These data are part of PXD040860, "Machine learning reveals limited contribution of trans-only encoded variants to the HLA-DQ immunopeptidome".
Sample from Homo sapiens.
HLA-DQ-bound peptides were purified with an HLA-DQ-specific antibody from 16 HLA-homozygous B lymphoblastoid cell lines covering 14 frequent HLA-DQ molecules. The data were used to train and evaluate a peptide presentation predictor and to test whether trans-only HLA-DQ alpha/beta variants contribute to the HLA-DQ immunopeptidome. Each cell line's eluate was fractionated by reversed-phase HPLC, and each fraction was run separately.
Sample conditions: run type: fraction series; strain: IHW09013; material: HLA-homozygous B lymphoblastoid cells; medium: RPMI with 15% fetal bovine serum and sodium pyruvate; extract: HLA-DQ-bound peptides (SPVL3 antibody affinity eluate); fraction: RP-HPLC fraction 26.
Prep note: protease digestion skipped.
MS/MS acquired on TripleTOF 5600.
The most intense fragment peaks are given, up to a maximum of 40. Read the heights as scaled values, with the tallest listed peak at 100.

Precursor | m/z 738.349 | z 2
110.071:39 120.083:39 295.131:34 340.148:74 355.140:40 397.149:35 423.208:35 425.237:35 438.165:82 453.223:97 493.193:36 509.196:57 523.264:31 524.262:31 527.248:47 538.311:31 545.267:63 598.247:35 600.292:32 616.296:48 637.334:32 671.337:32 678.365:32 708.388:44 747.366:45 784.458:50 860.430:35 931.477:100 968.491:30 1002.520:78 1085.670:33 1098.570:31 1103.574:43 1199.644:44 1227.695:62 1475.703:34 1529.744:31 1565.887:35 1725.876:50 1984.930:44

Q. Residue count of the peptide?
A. Residue count: 13.

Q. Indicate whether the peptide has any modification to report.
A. Negative.

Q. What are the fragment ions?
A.
295.131,y2
545.267,y4
616.296,y5
747.366,y6
860.430,y7
931.477,y8
1002.520,y9
1103.574,y10
527.248,y4-H2O
355.140,b3-H2O
598.247,b6-H2O
1475.703,precursor
340.148,internal MAH
110.071,immonium H
120.083,immonium F

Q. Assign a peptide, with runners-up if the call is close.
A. EDQTAALMAHLFE
Posterior probability: 0.99

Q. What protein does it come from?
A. Next to BRCA1 gene 1 protein (NBR1, Q14596), residues 914 to 926.

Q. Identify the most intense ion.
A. For m/z 931.477, the assignment is y8: the last 8 residues (ALMAHLFE), charge 1+.

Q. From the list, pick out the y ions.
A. y2, y4, y5, y6, y7, y8, y9 and y10.

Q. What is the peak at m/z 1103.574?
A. m/z 1103.574: y10, the last 10 residues (TAALMAHLFE), charge 1+.